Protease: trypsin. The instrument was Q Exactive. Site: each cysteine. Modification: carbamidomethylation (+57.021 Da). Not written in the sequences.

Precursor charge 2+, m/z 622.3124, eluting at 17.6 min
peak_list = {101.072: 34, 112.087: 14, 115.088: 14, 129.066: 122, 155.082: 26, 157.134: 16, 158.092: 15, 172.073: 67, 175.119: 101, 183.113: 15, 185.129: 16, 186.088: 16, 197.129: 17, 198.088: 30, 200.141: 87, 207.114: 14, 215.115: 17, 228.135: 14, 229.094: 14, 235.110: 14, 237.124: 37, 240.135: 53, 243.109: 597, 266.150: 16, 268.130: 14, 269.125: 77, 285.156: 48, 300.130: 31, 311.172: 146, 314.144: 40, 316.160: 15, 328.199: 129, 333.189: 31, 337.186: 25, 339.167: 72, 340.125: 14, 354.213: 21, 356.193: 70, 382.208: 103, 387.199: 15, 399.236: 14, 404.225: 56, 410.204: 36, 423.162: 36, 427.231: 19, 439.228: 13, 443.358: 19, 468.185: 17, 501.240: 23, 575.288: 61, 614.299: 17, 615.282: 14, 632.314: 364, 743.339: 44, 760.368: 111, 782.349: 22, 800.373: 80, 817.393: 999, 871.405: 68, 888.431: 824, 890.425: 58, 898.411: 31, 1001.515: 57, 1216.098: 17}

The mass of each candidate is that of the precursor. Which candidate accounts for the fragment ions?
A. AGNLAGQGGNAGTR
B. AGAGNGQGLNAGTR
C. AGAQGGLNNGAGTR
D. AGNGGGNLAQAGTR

Answer: A (AGNLAGQGGNAGTR).

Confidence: confident
Peak labels: 175.119 [y1], 333.189 [y3], 404.225 [y4], 575.288 [y6], 632.314 [y7], 760.368 [y8], 817.393 [y9], 888.431 [y10], 1001.515 [y11], 129.066 [b2], 243.109 [b3], 356.193 [b4], 427.231 [b5], 158.092 [y1-NH3], 316.160 [y3-NH3], 387.199 [y4-NH3], 501.240 [y5-NH3], 614.299 [y7-H2O], 615.282 [y7-NH3], 743.339 [y8-NH3], 800.373 [y9-NH3], 871.405 [y10-NH3], 339.167 [b4-NH3], 410.204 [b5-NH3], 101.072 [a2], 215.115 [a3], 328.199 [a4], 399.236 [a5], 157.134 [internal LA-CO], 172.073 [internal GN], 185.129 [internal LA], 186.088 [internal GQ], 200.141 [internal NL-CO], 228.135 [internal NL], 229.094 [internal GGN], 285.156 [internal GNL], 300.130 [internal GQGG], 314.144 [internal AGQG], 112.087 [imm R-NH3]